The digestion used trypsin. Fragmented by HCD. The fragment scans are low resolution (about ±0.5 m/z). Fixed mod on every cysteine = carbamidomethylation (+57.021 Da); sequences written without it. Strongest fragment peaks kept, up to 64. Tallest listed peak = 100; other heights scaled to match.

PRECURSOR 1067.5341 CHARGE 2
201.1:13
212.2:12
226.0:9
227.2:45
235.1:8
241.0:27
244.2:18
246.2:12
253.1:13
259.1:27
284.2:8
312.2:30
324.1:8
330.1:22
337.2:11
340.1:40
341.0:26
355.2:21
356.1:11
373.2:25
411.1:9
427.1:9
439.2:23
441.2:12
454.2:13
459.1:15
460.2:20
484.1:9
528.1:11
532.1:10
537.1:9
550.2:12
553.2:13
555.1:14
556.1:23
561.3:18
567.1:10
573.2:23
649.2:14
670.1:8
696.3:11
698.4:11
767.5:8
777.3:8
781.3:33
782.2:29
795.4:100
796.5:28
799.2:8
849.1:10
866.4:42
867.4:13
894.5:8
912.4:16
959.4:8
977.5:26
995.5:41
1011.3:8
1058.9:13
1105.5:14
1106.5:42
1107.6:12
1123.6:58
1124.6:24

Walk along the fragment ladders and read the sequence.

A neutral mass of 2133.054 Da follows from the precursor at m/z 1067.5341 with charge 2+.

y series, read from the C-terminus, starting from water plus a proton (19.018):
y2 246.2: +227.2 = possibly A + R, or K/Q + V, or L/I + N (order not shown)
y4 460.2: +214.0 = possibly D + V, or L/I + T (order not shown)
y5 561.3: +101.1 = T
y6 698.4: +137.1 = H
y7 795.4: +97.0 = P
y8 866.4: +71.0 = A
y9 995.5: +129.1 = E
y10 1123.6: +128.1 = K/Q
Delta (MH+ - last y): 1010.5 = a gap that this step does not resolve

From a start of one proton (1.007), the b ions read from the N-terminal end:
b2 201.1: +200.1 = possibly A + E, or L/I + S, or T + V (order not shown)
b3 330.1: +129.0 = E
b4 459.1: +129.0 = E
b5 573.2: +114.1 = N
b6 670.1: +96.9 = P
b7 799.2: +129.1 = E
b8 912.4: +113.2 = L/I
b9 1011.3: +98.9 = V

Partial sequence: [gap 200.1]EENPELV(K/Q)EAPHT[gap 214.0][gap 227.2]. L stands for leucine or isoleucine, which have the same mass.

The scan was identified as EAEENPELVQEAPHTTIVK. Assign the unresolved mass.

200.1: EA, 200.080 by calculation
214.0: TI, 214.132 by calculation
227.2: VK, 227.163 by calculation
Its calculated mass is 2133.059 Da, and the precursor gives 2133.054.

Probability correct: 99%
Fragment matches:
y2: 246.2
y4: 460.2
y5: 561.3
y6: 698.4
y7: 795.4
y8: 866.4
y9: 995.5
y10: 1123.6
b2: 201.1
b3: 330.1
b4: 459.1
b5: 573.2
b6: 670.1
b7: 799.2
b8: 912.4
b9: 1011.3
y7-18: 777.3
y9-18: 977.5
y10-17: 1106.5
b3-18: 312.2
b4-18: 441.2
b5-18: 555.1
b5-17: 556.1
y14^2 or b7-18: 781.3
y7+i: 796.5
y8+i: 867.4
y10-17+i: 1107.6
y10+i: 1124.6